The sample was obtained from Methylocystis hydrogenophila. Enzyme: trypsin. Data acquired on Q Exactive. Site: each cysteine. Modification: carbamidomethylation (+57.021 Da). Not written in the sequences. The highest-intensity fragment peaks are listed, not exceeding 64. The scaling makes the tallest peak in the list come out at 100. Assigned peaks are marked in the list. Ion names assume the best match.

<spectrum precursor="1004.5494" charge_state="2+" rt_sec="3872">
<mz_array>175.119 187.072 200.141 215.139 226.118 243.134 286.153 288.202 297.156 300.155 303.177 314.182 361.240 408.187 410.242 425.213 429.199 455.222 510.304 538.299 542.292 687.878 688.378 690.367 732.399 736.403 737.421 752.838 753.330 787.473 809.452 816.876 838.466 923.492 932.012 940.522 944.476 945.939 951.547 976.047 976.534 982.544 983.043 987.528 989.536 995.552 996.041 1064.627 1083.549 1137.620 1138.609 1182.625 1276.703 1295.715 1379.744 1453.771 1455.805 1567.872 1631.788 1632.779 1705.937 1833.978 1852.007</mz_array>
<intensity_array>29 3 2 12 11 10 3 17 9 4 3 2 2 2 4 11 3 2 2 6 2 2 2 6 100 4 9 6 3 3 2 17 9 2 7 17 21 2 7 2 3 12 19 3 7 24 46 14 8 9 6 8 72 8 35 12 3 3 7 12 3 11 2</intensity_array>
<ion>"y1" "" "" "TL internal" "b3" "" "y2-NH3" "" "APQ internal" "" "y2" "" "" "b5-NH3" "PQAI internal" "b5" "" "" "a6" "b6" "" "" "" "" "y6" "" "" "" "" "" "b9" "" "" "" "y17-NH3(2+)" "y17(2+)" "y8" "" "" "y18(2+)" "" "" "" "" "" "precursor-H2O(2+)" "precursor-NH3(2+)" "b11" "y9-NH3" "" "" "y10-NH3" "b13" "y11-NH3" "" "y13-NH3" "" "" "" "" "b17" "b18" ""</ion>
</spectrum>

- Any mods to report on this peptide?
  No modification to report.

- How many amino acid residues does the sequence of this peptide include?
  The peptide is 19 residues long.

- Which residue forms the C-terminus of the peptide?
  Arginine, R.

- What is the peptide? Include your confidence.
  GAPQAISALVRPDSQTLQR (confidence 99%)

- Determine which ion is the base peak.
  m/z 732.399 represents y6, namely the last 6 residues (SQTLQR), charge 1+.

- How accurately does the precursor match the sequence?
  Calculated m/z: 1004.5503; error: -0.9 ppm.

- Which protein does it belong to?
  Plasma-membrane proton-efflux P-type ATPase (F7D13_10365, A0ABX6EJ23, Methylocystis rosea), residues 428 to 446 (not unique: other genes encoding it, 1).

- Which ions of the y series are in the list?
  y1, y2, y6, y8, y17 and y18.